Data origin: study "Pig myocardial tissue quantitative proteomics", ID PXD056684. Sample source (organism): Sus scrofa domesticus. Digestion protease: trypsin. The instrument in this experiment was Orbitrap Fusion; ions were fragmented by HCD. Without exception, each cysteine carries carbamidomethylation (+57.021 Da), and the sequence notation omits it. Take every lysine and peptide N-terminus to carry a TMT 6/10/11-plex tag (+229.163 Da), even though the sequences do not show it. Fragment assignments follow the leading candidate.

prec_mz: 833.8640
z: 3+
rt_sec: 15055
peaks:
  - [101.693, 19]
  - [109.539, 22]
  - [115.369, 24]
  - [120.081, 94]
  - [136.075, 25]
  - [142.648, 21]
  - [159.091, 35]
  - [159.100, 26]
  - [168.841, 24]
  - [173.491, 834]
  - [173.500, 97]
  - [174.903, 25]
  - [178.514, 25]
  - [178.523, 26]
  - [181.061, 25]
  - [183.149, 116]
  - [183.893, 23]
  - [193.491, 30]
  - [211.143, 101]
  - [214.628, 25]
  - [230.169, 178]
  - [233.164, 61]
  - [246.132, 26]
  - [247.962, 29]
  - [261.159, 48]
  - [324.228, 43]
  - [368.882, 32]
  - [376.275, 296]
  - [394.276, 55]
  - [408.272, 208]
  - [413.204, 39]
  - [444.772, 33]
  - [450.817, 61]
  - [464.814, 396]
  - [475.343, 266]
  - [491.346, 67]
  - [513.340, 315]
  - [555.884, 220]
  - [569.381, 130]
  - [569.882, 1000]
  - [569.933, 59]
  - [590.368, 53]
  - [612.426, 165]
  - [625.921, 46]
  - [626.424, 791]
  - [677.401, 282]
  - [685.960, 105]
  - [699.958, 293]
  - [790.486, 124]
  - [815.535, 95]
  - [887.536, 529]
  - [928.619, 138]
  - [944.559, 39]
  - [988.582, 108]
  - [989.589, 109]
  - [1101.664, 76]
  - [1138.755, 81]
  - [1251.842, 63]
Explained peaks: 120.081 [imm. F], 183.149 [internal-LP-CO], 211.143 [internal-LP], 230.169 [intact tag], 233.164 [internal-IF-CO], 261.159 [internal-IF], 324.228 [internal-LPL], 376.275 [y1], 408.272 [b3++], 413.204 [internal-PLSD], 464.814 [b4++], 475.343 [y2], 513.340 [b5++], 569.882 [b6++], 590.368 [y3], 626.424 [b7++], 677.401 [y4], 699.958 [b8++], 790.486 [y5], 815.535 [b3], 887.536 [y6], 928.619 [b4], 988.582 [y7], 989.589 [y7 isotope], 1101.664 [y8], 1138.755 [b6], 1251.842 [b7]
Leading candidate: VKELPLIFITPLSDVK - 99%
Formula: C111[13C]12H206N21[15N]3O29
Calculated mass: 2498.5696 Da
Explained intensity: 71%
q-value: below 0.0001
Stretches of unproven order: V1-E3